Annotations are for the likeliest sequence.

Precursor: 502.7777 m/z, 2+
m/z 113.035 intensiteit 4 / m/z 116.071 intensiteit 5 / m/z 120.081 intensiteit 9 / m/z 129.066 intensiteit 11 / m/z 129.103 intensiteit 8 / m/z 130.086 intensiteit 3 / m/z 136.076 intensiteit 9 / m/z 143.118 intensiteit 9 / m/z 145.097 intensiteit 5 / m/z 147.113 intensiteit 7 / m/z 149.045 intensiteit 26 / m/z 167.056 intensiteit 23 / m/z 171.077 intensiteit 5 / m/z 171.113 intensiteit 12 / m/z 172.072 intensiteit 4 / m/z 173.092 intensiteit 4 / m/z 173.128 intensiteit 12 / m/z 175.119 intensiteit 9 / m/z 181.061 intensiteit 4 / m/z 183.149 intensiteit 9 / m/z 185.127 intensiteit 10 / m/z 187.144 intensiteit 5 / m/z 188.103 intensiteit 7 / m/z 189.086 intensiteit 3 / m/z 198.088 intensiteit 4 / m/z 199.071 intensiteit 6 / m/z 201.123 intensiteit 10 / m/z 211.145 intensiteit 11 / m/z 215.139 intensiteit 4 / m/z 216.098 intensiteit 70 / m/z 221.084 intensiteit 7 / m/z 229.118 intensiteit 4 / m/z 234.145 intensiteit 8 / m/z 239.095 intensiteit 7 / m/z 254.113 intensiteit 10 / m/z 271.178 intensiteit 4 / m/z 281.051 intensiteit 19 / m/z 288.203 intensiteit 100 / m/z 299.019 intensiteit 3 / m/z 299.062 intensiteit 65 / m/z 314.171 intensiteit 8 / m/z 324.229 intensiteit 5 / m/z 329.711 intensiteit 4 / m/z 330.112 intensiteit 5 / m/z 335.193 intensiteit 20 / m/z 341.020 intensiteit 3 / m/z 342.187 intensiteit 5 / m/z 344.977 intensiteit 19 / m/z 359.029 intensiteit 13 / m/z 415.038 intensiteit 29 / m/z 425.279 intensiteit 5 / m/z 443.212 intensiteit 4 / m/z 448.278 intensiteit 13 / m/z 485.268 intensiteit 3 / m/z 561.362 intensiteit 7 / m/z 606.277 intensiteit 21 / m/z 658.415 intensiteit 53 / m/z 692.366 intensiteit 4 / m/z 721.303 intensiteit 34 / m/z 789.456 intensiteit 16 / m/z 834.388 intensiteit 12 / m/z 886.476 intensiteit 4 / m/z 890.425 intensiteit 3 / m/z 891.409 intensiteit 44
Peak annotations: 129.103 is y1-18; 130.086 is y1-17; 147.113 is y1; 188.103 is a2; 198.088 is b2-18; 199.071 is b2-17; 216.098 is b2; 234.145 is y2; 324.229 is internal PII; 329.711 is y6^2; 330.112 is b3-17; 335.193 is y3; 342.187 is internal MPI; 425.279 is internal PIIT; 448.278 is y4; 561.362 is y5; 658.415 is y6; 789.456 is y7; 886.476 is y8-17
Top candidate: TNMPIITSK
Certainty: 99%
Alternative assignments: none close
Modifications: none | Error: +3.6 ppm | Intensity explained: 28% | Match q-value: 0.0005 | Protein's organism: Homo sapiens | Measured neutral mass: 1003.541 Da | Residues whose order the peaks leave open: T1-N2

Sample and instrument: Taxonomy: Homo sapiens. Sample details: strain: HAP1; material: cells; dose: 5 µM; time: 4 hours; extract: diGly (ubiquitin remnant) peptide enrichment. The proteins had been digested by trypsin. Tandem mass spectra were obtained on Q Exactive Plus by means of HCD fragmentation.